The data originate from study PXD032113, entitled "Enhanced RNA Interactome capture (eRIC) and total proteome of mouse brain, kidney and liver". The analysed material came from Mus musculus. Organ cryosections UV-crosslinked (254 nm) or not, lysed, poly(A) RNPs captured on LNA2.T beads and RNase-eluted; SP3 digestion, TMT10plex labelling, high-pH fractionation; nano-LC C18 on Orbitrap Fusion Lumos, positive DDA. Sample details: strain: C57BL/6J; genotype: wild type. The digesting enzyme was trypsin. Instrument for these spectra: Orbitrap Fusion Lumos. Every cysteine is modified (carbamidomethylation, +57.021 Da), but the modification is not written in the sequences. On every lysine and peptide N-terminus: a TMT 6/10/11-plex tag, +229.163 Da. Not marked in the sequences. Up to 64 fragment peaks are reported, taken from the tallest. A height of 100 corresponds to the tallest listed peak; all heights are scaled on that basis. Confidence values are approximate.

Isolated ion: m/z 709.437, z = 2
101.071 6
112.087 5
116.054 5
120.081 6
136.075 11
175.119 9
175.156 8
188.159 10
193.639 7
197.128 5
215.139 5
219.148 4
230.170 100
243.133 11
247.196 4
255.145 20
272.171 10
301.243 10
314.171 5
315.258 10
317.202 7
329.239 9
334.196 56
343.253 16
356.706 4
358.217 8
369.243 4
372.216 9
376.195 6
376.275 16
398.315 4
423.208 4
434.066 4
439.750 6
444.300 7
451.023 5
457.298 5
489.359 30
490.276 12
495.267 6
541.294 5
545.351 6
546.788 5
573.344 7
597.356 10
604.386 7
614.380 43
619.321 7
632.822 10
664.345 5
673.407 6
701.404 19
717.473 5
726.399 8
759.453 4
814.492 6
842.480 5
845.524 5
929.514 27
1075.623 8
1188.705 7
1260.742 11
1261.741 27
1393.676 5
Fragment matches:
230.170 cleaved tag
489.359 y2
929.514 b6
701.404 b4
376.275 y1
343.253 b1
315.258 a1
1075.623 y7
604.386 y3
573.344 b3
444.300 b2
101.071 imm. Q
814.492 b5
545.351 a3
673.407 a4
845.524 y5
717.473 y4
Leading candidate: LTEQLDLK
How sure: almost certain, 99%
Mods: only the fixed ones; Formula: C58[13C]8H114N12[15N]2O19; Share of listed intensity explained: 39%; Backbone bonds with an ion: 7 of 7; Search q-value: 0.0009; Protein: Thyroid hormone receptor interactor 11 (Trip11, B2RY51); Protein positions: 1733-1740; Residues the ladder does not order: none